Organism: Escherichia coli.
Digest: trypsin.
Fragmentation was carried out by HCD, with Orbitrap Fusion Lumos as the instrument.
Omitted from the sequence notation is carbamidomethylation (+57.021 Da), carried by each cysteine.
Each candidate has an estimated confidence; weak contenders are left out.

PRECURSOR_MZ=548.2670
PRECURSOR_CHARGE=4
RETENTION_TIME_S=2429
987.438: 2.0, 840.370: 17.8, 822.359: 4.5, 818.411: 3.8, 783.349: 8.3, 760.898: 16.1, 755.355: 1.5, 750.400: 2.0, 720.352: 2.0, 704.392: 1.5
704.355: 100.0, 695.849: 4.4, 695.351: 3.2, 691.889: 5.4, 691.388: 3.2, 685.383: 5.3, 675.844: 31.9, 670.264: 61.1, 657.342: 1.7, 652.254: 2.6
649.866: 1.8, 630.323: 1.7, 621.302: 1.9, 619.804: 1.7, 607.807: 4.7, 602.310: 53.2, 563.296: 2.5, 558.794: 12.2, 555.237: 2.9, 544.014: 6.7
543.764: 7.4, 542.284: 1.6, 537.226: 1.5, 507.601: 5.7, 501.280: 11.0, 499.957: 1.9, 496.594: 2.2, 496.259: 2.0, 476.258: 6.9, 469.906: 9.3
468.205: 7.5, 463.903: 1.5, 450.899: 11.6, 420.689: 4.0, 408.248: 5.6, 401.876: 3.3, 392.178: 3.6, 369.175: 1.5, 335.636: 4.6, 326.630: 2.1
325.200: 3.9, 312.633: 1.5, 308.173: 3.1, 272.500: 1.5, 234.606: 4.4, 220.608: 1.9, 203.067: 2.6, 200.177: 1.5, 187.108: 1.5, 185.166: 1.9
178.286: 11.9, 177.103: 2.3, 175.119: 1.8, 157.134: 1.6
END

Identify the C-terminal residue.
R, that is, arginine.

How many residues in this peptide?
Peptide length = 19 residues.

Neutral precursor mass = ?
The neutral mass is 2189.039 Da, from (m/z − 1.00728) × 4.

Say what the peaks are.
{"704.355": "y12++", "670.264": "b6", "602.310": "y10++", "675.844": "y11++", "840.370": "b8", "760.898": "y13++", "558.794": "y9++", "450.899": "y11+++", "501.280": "y8++", "469.906": "y12+++", "783.349": "b7", "468.205": "b4", "543.764": "prec-H2O++++", "544.014": "prec-NH3++++", "507.601": "y13+++", "408.248": "y6++", "335.636": "b6++", "822.359": "b8-H2O", "695.849": "y12-NH3++", "234.606": "b4++", "420.689": "b8++", "818.411": "y14++", "392.178": "b7++", "401.876": "y10+++", "695.351": "y12-H2O++", "308.173": "b3", "555.237": "b5", "203.067": "internal SD", "652.254": "b6-H2O", "326.630": "b6-H2O++", "987.438": "b9", "175.119": "y1", "537.226": "b5-H2O", "272.500": "y6+++", "755.355": "a7"}

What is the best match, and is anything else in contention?
HGLCSDLGFSDADRKENIR
Confidence: 0.99
Other possibilities: none

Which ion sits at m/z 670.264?
m/z 670.264 represents b6, namely the first 6 residues (HGLCSD), charge 1+.

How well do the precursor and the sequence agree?
Calc. m/z 548.2644, error +4.8 ppm.